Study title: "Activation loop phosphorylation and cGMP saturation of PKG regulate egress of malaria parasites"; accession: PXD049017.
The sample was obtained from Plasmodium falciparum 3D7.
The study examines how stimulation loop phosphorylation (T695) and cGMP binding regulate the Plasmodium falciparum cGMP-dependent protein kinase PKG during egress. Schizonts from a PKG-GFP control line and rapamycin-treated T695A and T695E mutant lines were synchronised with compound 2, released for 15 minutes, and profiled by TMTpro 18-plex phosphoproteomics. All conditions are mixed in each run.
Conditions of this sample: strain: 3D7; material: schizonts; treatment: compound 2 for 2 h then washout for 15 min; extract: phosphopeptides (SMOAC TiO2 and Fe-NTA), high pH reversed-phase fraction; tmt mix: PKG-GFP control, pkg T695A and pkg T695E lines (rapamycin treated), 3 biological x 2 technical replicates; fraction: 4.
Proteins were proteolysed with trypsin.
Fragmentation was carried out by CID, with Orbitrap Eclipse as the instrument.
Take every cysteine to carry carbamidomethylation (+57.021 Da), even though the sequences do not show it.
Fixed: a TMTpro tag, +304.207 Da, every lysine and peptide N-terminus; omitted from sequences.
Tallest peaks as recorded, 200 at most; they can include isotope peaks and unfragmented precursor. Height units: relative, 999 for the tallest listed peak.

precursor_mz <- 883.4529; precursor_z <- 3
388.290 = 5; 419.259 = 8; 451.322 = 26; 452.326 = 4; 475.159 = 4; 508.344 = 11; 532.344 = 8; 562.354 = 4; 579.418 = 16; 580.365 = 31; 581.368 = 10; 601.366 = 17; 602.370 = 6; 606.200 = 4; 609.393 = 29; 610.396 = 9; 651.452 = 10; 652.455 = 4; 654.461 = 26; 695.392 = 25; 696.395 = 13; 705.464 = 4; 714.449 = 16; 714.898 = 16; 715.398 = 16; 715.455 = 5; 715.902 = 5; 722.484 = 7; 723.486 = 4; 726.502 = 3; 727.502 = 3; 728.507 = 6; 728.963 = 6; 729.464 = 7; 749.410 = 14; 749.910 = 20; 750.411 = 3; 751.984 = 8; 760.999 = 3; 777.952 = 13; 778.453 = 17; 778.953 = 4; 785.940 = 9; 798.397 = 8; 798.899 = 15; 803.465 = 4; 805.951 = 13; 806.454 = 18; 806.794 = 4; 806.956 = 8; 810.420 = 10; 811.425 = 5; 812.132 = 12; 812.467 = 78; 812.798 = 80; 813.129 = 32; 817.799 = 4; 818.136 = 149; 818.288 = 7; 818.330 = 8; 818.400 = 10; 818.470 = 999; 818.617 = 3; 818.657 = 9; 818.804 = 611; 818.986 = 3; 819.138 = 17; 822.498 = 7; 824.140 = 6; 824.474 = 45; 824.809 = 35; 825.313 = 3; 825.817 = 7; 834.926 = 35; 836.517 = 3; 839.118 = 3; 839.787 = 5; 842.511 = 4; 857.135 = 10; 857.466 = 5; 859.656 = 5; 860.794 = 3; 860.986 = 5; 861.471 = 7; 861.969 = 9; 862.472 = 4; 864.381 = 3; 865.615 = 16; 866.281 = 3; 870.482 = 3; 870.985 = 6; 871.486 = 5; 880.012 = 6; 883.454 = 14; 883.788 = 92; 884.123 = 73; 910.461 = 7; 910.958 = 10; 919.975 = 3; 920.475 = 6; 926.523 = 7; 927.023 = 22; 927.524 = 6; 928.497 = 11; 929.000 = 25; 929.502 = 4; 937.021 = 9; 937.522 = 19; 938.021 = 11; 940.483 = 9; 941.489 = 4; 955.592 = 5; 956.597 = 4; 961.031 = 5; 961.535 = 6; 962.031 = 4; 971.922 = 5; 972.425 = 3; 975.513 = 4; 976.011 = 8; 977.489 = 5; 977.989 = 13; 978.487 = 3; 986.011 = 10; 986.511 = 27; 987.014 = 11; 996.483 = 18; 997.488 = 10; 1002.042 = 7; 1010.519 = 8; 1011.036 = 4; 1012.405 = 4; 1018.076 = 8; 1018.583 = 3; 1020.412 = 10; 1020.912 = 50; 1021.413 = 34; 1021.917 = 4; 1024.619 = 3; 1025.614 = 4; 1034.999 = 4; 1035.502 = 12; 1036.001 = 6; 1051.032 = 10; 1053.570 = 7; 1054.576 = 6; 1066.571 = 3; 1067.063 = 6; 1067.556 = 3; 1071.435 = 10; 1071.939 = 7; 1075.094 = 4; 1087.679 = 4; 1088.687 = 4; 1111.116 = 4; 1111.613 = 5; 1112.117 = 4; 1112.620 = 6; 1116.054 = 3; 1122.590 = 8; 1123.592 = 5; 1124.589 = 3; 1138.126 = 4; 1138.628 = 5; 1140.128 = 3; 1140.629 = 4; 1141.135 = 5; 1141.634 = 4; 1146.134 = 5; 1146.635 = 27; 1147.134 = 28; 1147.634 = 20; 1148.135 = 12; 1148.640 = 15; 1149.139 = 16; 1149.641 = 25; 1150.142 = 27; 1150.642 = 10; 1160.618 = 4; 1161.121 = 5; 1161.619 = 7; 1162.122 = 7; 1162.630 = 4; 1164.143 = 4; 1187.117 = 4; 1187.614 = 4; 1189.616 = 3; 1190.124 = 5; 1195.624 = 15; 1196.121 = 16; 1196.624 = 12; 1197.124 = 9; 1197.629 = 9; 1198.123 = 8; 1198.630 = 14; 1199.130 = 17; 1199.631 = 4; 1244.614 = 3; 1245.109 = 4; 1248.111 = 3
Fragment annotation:
mz,ion
451.322,y1
580.365,y2
695.392,y3
810.420,y4
996.483,y6
714.898,y7^2
798.397,y8^2
975.513,y11^2
419.259,b1
532.344,b2
940.483,b5
1053.570,b6
919.975,b10^2
977.489,b11^2
1034.999,b12^2
562.354,y2-H2O
749.410,y8-H3PO4^2
805.951,y9-H3PO4^2
910.461,y10-NH3^2
926.523,y11-H3PO4^2
1066.571,y13-H3PO4^2
601.366,b3-H3PO4
714.449,b4-H3PO4
842.511,b5-H3PO4
955.592,b6-H3PO4
1122.590,b7-H3PO4
777.952,b8-H3PO4^2
870.985,b10-H3PO4^2
928.497,b11-H3PO4^2
986.011,b12-H3PO4^2
883.454,prec^3
452.326,y1 13C
581.368,y2 13C
602.370,b3-H3PO4 13C
696.395,y3 13C
715.398,y7^2 13C
715.455,b4-H3PO4 13C
715.902,y7^2 13C2
749.910,y8-H3PO4^2 13C
750.411,y8-H3PO4^2 13C2
778.453,b8-H3PO4^2 13C
778.953,b8-H3PO4^2 13C2
798.899,y8^2 13C
806.454,y9-H3PO4^2 13C
806.956,y9-H3PO4^2 13C2
811.425,y4 13C
871.486,b10-H3PO4^2 13C
910.958,y10-NH3^2 13C
920.475,b10^2 13C
929.000,b11-H3PO4^2 13C
929.502,b11-H3PO4^2 13C2
941.489,b5 13C
956.597,b6-H3PO4 13C
976.011,y11^2 13C
997.488,y6 13C
1054.576,b6 13C
1067.063,y13-H3PO4^2 13C
1123.592,b7-H3PO4 13C
1124.589,b7-H3PO4 13C2
Candidate: NLS(ph)IQLS(ph)KGEDDEK
Reliability: 0.90
Close rivals: none
Elemental formula: C89[13C]21H187N21[15N]6O42P2
Monoisotopic mass: 2647.3329 Da
Mass error: +1.5 ppm
Matched intensity: 15%
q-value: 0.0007
Taxon: Plasmodium falciparum
Order not fixed by the main ion series: I4-Q5, G9-E10